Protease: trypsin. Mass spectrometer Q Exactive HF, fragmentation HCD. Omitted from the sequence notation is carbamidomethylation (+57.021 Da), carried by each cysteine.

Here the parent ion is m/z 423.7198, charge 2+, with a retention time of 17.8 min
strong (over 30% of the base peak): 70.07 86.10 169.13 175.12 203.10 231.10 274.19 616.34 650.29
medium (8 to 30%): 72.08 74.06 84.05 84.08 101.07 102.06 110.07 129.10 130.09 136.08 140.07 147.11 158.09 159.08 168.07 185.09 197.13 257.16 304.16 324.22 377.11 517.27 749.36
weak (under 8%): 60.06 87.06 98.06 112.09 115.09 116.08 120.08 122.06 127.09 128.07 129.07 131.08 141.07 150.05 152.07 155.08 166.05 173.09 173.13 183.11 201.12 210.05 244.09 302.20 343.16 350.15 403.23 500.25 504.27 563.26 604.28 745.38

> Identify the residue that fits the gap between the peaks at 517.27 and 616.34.
The two peaks differ by 99.07; this matches valine (V), residue mass 99.07.

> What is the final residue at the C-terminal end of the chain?
R (arginine).

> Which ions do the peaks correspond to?
y1 175.12, y2 274.19, y3 403.23, y4 517.27, y5 616.34, y6 745.38, b2 231.10, y1-17 158.09, y2-17 257.16, y4-17 500.25, a1 74.06, a2 203.10, int EVN 343.16, immonium V 72.08, immonium E-18 84.05, immonium N 87.06, immonium E 102.06, immonium R-17 112.09

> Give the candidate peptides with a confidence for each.
TEVNEVR (prob. 99%)